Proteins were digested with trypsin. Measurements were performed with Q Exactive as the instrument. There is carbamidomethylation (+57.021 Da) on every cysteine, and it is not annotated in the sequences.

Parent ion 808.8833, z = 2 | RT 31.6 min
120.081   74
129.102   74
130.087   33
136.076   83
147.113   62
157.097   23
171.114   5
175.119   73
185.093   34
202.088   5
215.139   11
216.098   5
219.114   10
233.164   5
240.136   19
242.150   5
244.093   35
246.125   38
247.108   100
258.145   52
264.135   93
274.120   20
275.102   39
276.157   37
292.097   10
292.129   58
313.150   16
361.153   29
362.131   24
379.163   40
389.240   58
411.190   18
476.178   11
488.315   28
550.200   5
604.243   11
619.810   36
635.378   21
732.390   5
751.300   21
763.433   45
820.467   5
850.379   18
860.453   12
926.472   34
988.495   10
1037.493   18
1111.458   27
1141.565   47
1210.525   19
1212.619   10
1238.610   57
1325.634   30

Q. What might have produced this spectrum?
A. QYSPSQM(diox)GAFVLEK (90%)

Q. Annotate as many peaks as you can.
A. 120.081 immonium F, 129.102 y1-H2O, 130.087 y1-NH3, 136.076 immonium Y, 147.113 y1, 157.097 internal SP-CO, 185.093 internal SP, 216.098 internal SQ, 219.114 internal AF, 258.145 y2-H2O, 264.135 a2, 274.120 b2-H2O, 275.102 b2-NH3, 276.157 y2, 292.097 internal QM(diox), 292.129 b2, 313.150 internal PSQ, 361.153 b3-H2O, 362.131 b3-NH3, 379.163 b3, 389.240 y3, 488.315 y4, 604.243 internal PSQM(diox)GA, 619.810 y11^2, 635.378 y5, 763.433 y7, 926.472 y8, 1037.493 y9-NH3, 1111.458 b10-H2O, 1141.565 y10, 1210.525 b11-H2O, 1238.610 y11, 1325.634 y12

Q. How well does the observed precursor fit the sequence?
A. theoretical_mz=808.8849; error=-2.0 ppm.

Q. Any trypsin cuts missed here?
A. There are none.

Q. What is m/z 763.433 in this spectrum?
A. The peak at m/z 763.433 belongs to y7, i.e. the last 7 residues (GAFVLEK), charge 1+.

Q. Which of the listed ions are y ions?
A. y1, y2, y3, y4, y5, y7, y8, y10, y11 and y12.